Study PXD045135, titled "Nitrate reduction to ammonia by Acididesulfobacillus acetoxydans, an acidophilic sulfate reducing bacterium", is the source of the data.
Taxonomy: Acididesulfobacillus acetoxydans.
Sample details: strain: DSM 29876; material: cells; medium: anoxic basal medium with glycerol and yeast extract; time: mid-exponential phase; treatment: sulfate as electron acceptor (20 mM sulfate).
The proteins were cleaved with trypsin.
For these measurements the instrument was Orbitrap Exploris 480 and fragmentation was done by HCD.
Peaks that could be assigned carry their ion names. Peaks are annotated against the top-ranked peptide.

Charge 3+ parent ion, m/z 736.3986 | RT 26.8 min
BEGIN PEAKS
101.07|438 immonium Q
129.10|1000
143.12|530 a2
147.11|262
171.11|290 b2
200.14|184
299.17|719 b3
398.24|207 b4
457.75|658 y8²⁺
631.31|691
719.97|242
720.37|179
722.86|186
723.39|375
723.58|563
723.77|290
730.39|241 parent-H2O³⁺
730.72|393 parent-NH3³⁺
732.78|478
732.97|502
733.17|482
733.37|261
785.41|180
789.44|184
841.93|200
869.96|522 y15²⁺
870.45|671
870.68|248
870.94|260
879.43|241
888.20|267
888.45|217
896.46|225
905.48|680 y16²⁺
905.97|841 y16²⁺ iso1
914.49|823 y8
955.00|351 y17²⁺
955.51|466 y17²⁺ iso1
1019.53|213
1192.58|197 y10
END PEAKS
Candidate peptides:
#1 GIQVAGLTFKYDPGKPTMQR (90%)
Modifications: none | Calculated mass: 2206.1569 Da | Error: +7.7 ppm | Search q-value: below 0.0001 | Protein match: Bacterial capsule synthesis protein PGA_cap YfkN (DEACI_0585, A0A8S0WNU7) | Residues: 446-465 | Taxon: Acididesulfobacillus acetoxydans | Observed mass: 2206.174 Da